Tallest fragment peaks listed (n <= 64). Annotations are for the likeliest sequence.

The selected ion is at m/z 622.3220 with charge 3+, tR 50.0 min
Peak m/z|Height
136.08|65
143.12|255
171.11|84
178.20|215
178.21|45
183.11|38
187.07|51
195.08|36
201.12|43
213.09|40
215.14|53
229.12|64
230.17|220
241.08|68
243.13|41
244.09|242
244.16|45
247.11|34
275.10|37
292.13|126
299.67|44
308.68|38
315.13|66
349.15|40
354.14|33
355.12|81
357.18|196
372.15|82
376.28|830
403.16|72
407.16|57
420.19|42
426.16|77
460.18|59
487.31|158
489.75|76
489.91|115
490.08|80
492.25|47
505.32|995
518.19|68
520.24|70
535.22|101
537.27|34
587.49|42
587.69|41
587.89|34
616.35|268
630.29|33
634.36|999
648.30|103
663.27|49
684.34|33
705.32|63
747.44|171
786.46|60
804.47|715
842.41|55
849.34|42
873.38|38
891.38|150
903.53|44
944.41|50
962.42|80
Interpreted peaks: 376.28: y1 +K[TMT6plex], 505.32: y2 +E, 634.36: y3 +E, 747.44: y4 +L, 804.47: y5 +G, 903.53: y6 +V, 229.12: b2 +ID, 357.18: b3 +Q, 520.24: b4 +Y, 648.30: b5 +Q, 705.32: b6 +G, 891.38: b8 +AD, 962.42: b9 +A, 487.31: y2-H2O, 244.16: y2-H2O^2+, 616.35: y3-H2O, 308.68: y3-H2O^2+, 786.46: y5-H2O, 630.29: b5-H2O, 873.38: b8-H2O, 944.41: b9-H2O, 201.12: a2, 492.25: a4, 143.12: AV-CO internal, 171.11: AV internal, 187.07: AD internal, 215.14: LE-CO internal, 243.13: LE internal, 244.09: DQ internal, 292.13: QY internal, 315.13: GADA internal, 349.15: YQG internal, 372.15: QGAD internal, 407.16: DQY internal, 420.19: QYQ internal, 535.22: DQYQ internal, 136.08: imm. Y, 230.17: whole tag
Proposed peptide: IDQYQGADAVGLEEK[TMT6plex] (prob. 99%)
Elemental formula: C78[13C]4H130N19[15N]O29
Matched intensity: 81%
Bonds covered: 12 of 14
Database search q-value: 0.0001
Protein: Thioredoxin-like protein 1 (Txnl1, Q8CDN6)
Precursor neutral mass: 1863.944 Da

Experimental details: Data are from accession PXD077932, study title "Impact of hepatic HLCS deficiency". Derived from Mus musculus. Sample conditions: run type: fraction series; material: liver; genotype: Hlcs floxed; time: 24 h fasted; tmt mix: eGFP-injected control and iCre-injected Hlcs liver knockout; fraction: 4. Digest: trypsin. For these measurements the instrument was Orbitrap Fusion Lumos and fragmentation was done by HCD.